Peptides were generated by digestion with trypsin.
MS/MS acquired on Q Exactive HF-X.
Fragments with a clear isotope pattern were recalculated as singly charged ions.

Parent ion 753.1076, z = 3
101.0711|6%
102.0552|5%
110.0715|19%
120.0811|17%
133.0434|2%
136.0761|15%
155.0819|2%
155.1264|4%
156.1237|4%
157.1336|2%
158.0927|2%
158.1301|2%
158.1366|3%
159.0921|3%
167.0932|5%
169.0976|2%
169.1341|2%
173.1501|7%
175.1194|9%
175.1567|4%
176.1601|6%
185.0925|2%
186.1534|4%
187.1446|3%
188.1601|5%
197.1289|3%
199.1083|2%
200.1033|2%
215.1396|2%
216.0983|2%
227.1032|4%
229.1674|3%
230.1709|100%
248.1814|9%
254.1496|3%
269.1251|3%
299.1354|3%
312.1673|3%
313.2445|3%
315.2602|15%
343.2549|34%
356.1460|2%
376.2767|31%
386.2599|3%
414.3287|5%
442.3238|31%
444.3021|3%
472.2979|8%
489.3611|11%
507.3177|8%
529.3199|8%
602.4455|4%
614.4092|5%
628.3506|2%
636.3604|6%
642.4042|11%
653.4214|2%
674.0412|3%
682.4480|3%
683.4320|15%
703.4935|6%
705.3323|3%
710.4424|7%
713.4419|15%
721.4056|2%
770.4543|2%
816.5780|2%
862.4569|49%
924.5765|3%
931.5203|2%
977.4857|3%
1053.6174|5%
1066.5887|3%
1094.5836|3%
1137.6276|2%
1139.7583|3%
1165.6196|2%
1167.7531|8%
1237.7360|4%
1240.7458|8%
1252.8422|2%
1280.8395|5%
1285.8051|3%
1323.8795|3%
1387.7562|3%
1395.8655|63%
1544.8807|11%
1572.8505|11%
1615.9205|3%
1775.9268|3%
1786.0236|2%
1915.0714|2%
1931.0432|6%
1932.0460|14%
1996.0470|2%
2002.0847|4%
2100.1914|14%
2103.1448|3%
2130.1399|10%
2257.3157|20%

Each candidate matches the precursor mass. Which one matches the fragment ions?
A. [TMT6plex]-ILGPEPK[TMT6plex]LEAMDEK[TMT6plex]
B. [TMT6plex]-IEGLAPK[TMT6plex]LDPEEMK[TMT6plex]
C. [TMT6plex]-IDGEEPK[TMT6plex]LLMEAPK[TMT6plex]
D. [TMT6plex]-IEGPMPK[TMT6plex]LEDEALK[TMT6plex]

B
Matched b and y ions: 3 for A, 17 for B, 3 for C and 7 for D.

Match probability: 0.99
Annotation: tag ion 230.1709; b9 1395.8655; y5 862.4569; b1 343.2549; y1 376.2767; precursor 2257.3157; a1 315.2602; b5 713.4419; int. PK[TMT6plex]LD 683.4320; b4 642.4042; y9 1544.8807; b3 529.3199; y2 507.3177; b7 1167.7531; b2 472.2979; y3 636.3604; a4 614.4092; b8 1280.8395; Imm-E 102.0552; a7 1139.7583; y6 977.4857; y10 1615.9205; a2 444.3021; y12 1786.0236; int. PEE 356.1460; y13 1915.0714; a8 1252.8422